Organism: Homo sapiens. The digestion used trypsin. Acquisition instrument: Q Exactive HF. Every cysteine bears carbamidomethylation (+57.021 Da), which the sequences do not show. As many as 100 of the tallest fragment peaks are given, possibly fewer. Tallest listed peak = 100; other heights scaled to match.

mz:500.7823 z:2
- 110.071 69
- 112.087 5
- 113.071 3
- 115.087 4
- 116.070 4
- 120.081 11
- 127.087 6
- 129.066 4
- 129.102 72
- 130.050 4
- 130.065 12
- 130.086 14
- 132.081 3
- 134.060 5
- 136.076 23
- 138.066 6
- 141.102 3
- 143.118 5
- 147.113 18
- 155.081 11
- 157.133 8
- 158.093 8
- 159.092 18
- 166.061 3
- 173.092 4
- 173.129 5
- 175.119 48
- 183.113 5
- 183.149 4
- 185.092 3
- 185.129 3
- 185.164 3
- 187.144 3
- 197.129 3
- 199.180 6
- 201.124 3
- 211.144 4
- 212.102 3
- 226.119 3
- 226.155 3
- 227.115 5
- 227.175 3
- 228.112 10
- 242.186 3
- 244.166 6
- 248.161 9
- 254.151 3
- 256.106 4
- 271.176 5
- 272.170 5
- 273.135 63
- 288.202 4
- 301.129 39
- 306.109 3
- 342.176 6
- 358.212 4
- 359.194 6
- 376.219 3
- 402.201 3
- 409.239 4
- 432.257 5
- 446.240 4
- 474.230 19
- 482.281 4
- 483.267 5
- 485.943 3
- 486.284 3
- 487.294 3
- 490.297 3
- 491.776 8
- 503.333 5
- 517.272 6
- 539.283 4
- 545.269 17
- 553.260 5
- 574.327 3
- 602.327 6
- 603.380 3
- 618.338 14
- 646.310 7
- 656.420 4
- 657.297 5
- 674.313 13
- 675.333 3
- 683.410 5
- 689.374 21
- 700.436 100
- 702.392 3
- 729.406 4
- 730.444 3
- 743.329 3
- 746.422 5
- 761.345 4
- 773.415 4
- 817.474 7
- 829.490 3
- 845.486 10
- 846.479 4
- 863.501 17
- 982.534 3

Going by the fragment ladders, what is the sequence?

Precursor: m/z 500.7823; charge: 2+; neutral mass: 999.550 Da.

Here is the y series, read from the C-terminus and starting from water plus a proton (19.018):
y1 175.119: +156.101 = R
y2 288.202: +113.083 = L/I
y4 490.297: +202.095 = tentatively A + M, or T + T, order unknown
y5 603.380: +113.083 = L/I
y6 700.436: +97.056 = P
y7 863.501: +163.065 = Y
From the final y ion to the full peptide (MH+): 137.06 = H

What the steps support is HYPL[202.095]LR; they leave the rest open. L stands for leucine or isoleucine, which have the same mass.

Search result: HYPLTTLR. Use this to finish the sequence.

TT weighs 202.095, for the gap of 202.095.
Peptide mass: 999.550 Da (calculated).

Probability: 99%
Fragment ions: 175.119 y1 | 288.202 y2 | 490.297 y4 | 603.380 y5 | 700.436 y6 | 863.501 y7 | 432.257 y7++ | 301.129 b2 | 158.093 y1-NH3 | 271.176 y2-NH3 | 683.410 y6-NH3 | 845.486 y7-H2O | 846.479 y7-NH3 | 273.135 a2 | 491.776 p-H2O++ | 183.149 int(PL-CO) | 211.144 int(PL) | 110.071 Imm-H | 112.087 Imm-R-NH3 | 136.076 Imm-Y